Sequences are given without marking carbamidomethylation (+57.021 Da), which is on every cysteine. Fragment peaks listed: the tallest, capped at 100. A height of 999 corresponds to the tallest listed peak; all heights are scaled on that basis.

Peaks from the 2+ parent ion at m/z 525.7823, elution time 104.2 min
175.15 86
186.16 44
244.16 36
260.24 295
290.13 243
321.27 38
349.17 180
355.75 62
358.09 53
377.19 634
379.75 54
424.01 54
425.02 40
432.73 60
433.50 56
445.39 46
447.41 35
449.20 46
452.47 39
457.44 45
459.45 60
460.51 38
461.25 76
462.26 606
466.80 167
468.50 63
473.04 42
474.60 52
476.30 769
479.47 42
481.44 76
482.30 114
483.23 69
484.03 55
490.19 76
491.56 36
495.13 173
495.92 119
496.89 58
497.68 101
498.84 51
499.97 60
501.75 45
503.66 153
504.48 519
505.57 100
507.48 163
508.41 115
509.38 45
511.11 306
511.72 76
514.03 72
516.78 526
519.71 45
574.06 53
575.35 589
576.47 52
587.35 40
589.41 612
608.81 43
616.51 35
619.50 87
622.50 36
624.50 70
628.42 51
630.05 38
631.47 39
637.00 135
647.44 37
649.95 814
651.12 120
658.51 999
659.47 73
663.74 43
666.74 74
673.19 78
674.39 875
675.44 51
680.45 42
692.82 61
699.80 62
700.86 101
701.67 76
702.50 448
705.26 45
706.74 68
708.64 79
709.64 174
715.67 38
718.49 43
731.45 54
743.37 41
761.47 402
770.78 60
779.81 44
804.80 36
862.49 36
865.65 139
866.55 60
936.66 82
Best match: [Carbamyl]-AAYILVSDR
Probability: 90%
Molecular formula: C46H75N13O15
Calculated monoisotopic mass: 1049.5506 Da
Intensity explained: 45%
Bond coverage: 8 of 8
Protein match: Lactate utilization protein C (lutC, O32259)
Position in protein: 232-240
Taxon: Bacillus subtilis
Residues the ladder does not order: none
Annotated peaks: y1 175.15; y2 290.13; y3 377.19; y4 476.30; y5 589.41; y6 702.50; y7 865.65; y8 936.66; b2 186.16; b3 349.17; b4 462.26; b5 575.35; b6 674.39; b7 761.47; a3 321.27; prec-H2O²⁺ 516.78; b5 iso1 576.47; b6 iso1 675.44; y7 iso1 866.55

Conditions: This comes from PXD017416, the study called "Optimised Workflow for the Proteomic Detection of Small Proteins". Sampled organism(s): Bacillus subtilis subsp. subtilis str. 168. Sample details: strain: 168 trp+; material: cells; extract: Lys-C digest; method: LTQ Orbitrap Elite, CID. Note that fragmentation was by CID. MS2 resolution: low (0.5 m/z tolerance).